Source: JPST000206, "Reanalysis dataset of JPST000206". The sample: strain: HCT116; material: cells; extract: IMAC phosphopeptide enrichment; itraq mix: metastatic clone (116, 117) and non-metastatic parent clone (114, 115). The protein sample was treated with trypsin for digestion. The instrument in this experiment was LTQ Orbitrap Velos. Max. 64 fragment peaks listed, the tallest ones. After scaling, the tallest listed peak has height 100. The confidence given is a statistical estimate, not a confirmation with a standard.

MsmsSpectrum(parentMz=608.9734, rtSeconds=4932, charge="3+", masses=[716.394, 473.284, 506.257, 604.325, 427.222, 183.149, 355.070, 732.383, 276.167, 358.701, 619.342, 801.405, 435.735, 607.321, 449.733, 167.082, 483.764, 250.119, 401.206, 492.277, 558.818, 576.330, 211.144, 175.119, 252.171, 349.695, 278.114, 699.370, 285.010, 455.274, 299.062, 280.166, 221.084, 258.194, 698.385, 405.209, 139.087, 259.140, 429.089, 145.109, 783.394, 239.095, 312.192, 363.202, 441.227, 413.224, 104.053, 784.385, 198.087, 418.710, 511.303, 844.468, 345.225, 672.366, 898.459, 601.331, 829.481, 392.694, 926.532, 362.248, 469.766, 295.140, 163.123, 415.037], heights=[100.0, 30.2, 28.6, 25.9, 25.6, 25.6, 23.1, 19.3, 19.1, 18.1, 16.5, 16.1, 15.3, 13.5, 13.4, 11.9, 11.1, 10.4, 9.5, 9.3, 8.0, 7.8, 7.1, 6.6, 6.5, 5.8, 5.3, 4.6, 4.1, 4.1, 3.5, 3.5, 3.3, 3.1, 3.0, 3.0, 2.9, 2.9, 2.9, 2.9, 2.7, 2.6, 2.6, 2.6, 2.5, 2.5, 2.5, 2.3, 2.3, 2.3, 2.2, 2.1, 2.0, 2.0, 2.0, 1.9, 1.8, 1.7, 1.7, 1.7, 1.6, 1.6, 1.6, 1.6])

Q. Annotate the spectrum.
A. immonium M 104.05 | whole tag 145.11 | y(1) 175.12 | PI-CO internal 183.15 | PI internal 211.14 | b(1) 258.19 | y(2)-NH3 259.14 | y(2) 276.17 | PLT internal 312.19 | b(2) 345.23 | y(6)-H2O^2 349.70 | y(6)^2 358.70 | y(3) 405.21 | b(3)-H2O 455.27 | b(3) 473.28 | y(4) 506.26 | a(4) 576.33 | y(5)-H2O 601.33 | b(4) 604.33 | y(5) 619.34 | y(6)-H2O 698.39 | y(6)-NH3 699.37 | y(6) 716.39 | b(5) 732.38 | b(6)-H3PO4 801.41 | y(7) 829.48 | b(7)-H3PO4 898.46 | y(8) 926.53

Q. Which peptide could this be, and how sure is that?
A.
- [iTRAQ4plex]-LSQMQS[Phospho]PIPLTETR - high, 99%

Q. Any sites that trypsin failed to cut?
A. No missed cleavages.